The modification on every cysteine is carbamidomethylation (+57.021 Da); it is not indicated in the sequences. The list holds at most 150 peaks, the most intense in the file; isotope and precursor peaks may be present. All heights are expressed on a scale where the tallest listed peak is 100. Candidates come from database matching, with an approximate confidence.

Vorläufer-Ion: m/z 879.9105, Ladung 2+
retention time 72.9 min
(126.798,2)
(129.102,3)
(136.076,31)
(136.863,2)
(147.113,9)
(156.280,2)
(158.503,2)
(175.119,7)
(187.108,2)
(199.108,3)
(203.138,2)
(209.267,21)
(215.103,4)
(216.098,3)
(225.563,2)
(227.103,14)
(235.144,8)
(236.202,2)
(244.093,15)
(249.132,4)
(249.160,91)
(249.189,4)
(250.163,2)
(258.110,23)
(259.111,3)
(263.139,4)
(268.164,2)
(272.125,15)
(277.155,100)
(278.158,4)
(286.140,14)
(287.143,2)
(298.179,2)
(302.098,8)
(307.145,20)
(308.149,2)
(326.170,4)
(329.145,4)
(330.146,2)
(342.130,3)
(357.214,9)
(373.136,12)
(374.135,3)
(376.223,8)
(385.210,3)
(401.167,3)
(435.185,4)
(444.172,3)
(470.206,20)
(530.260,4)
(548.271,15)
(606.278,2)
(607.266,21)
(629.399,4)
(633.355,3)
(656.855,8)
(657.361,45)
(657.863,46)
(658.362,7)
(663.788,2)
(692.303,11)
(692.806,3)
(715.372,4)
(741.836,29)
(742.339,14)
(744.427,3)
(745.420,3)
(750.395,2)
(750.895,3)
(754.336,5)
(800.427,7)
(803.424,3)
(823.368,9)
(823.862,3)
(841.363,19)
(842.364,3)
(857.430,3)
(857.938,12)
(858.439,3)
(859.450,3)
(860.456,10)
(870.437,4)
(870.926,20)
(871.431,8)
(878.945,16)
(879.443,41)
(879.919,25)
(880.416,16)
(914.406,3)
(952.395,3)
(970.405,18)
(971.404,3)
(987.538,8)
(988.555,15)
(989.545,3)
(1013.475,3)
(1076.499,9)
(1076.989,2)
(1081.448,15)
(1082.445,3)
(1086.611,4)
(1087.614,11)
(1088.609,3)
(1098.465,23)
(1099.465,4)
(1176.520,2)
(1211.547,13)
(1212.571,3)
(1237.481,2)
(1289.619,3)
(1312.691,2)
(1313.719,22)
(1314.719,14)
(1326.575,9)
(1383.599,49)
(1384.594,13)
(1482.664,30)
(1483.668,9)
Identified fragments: 147.113 = y1 +K, 307.145 = y2 +C, 470.206 = y3 +Y, 607.266 = y4 +H, 754.336 = y5 +F, 841.363 = y6 +S, 970.405 = y7 +E, 1098.465 = y8 +Q, 1211.547 = y9 +I, 606.278 = y9^2, 1326.575 = y10 +D, 663.788 = y10^2, 1383.599 = y11 +G, 692.303 = y11^2, 1482.664 = y12 +V, 741.836 = y12^2, 823.368 = y13^2 +Y, 277.155 = b2 +IY, 376.223 = b3 +V, 548.271 = b5 +GD, 1289.619 = b11, 129.102 = y1-H2O, 952.395 = y7-H2O, 1081.448 = y8-NH3, 530.260 = b5-H2O, 249.160 = a2, 235.144 = internal-YV-CO, 258.110 = internal-QE, 263.139 = internal-YV, 272.125 = internal-VGD, 286.140 = internal-GDI, 385.210 = internal-VGDI, 435.185 = internal-YVGD, 136.076 = imm. Y, 250.163 = a2 isotope, 259.111 = internal-QE isotope, 278.158 = b2 isotope, 287.143 = internal-GDI isotope, 308.149 = y2 isotope, 692.806 = y11^2 isotope, 742.339 = y12^2 isotope, 842.364 = y6 isotope, 971.404 = y7 isotope, 1082.445 = y8-NH3 isotope, 1099.465 = y8 isotope, 1384.594 = y11 isotope, 1483.668 = y12 isotope
Hits:
* IYVGDIQESFHYCK: 99%
Monoisotopic mass: 1757.8083 Da; Explained intensity: 56%; Residues whose order the peaks leave open: none

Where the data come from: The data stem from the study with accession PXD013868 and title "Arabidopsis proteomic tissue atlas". organism=Arabidopsis thaliana. The sample: strain: Columbia-0; genotype: wild type. enzyme=trypsin. Which instrument and fragmentation? Q Exactive HF and HCD.